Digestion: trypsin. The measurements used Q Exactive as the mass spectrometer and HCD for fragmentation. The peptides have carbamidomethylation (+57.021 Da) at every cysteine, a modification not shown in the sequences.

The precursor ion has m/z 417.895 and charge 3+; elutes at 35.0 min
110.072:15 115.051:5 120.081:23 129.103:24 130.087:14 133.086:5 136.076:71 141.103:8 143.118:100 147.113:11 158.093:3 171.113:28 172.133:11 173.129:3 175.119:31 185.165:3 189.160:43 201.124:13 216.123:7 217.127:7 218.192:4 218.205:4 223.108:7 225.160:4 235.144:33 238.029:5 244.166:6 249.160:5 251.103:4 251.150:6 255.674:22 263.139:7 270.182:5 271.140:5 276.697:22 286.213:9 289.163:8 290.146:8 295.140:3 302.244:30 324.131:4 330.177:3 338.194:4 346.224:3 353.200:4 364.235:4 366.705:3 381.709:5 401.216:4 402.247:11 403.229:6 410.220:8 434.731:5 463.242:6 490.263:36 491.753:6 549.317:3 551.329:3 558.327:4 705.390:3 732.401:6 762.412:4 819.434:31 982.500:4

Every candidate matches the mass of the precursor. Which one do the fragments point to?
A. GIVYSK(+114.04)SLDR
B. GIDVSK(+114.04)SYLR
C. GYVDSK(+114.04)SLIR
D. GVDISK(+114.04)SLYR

It's A: GIVYSK(+114.04)SLDR. Matching b and y ions: 14 for A, 3 for B, 1 for C and 2 for D.

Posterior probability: 0.99
Annotated peaks: y_1 at 175.119, y_2 at 290.146, y_3 at 403.229, y_4 at 490.263, y_5 at 732.401, y_5²⁺ at 366.705, y_6 at 819.434, y_6²⁺ at 410.220, y_7 at 982.500, y_7²⁺ at 491.753, b_2 at 171.113, b_3 at 270.182, b_6 at 762.412, b_6²⁺ at 381.709, y_1-NH3 at 158.093, y_6-H2O²⁺ at 401.216, a_2 at 143.118, int. SL-CO at 173.129, int. SL at 201.124, int. YS-CO at 223.108, int. VY-CO at 235.144, int. YS at 251.103, int. VY at 263.139, int. SK(+114.04) at 330.177, imm. Y at 136.076